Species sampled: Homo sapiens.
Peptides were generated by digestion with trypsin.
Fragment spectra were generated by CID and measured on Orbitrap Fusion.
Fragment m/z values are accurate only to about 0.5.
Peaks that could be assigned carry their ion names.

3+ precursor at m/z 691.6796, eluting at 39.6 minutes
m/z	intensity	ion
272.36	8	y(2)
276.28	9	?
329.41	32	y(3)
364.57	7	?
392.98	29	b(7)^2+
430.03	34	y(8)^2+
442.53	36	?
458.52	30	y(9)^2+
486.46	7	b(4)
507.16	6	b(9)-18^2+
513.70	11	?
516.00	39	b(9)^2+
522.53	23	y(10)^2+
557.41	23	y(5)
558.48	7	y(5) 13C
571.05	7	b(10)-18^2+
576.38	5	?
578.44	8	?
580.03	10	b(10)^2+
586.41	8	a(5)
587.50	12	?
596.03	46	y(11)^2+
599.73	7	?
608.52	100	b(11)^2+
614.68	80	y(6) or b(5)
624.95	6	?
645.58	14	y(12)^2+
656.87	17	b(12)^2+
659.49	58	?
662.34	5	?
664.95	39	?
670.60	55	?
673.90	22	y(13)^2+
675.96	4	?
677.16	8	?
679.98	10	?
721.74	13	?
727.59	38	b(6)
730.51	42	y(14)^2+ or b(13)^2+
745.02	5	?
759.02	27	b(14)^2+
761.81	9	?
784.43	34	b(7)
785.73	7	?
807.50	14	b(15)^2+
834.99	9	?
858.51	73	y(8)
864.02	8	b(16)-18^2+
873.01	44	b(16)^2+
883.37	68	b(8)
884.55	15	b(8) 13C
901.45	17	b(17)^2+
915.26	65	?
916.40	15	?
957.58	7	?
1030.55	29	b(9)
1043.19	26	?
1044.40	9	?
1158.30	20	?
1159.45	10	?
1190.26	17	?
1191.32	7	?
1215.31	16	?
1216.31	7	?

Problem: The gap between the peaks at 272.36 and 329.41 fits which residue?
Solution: Delta = 57.05; match: glycine (G) (residue mass 57.02).

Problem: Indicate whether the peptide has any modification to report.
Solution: Yes. To be listed: a TMT 6/10/11-plex tag on the N-terminus, oxidation on M9 and oxidation on M13.

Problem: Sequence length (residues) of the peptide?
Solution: It contains 19 residues.

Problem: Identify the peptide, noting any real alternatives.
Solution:
1. [TMT6plex]-AGGAQLGVM[Oxidation]QGPM[Oxidation]GPMGPR (0.99)

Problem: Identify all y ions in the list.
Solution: y2, y3, y5, y8, y9, y10, y11, y12 and y13.

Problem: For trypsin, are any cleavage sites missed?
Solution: None were missed.

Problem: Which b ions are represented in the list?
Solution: b4, b6, b7, b8, b9, b10, b11, b12, b14, b15, b16 and b17.

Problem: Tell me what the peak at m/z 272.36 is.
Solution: m/z 272.36 is due to y(2), that is, the last 2 residues (PR), charge 1+.